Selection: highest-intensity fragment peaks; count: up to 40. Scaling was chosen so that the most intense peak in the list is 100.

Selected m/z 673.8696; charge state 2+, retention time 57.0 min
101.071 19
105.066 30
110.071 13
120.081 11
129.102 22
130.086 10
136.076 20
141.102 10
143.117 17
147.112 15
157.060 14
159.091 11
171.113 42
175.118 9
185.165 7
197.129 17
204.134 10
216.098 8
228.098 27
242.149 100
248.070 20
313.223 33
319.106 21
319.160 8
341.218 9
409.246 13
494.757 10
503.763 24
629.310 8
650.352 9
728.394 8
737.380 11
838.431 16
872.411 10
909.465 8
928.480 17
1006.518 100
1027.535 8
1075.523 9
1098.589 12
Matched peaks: 120.081 [immonium F], 129.102 [y1-H2O], 130.086 [y1-NH3], 143.117 [a2], 147.112 [y1], 171.113 [b2], 197.129 [int(VP)], 242.149 [b3], 313.223 [a4], 341.218 [b4], 494.757 [y10-H2O++], 503.763 [y10++], 650.352 [y6], 737.380 [y7], 838.431 [y8], 909.465 [y9], 1006.518 [y10]
Interpretation: LGAVPATSGPTTFK
Certainty: 99%
Modifications: none | Monoisotopic mass: 1345.7242 Da | Bond coverage: 8 of 13 | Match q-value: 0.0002 | Protein match: Zinc finger protein 512 (ZNF512, Q96ME7)

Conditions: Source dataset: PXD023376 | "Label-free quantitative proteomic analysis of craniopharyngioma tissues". The material is from Homo sapiens. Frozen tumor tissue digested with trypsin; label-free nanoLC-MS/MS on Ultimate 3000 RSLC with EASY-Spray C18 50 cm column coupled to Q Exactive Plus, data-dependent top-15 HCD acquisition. Sample conditions: material: tumor tissue; clinical group: adamantinomatous craniopharyngioma. Protease: trypsin. The instrument was Q Exactive Plus, and the fragmentation method was HCD.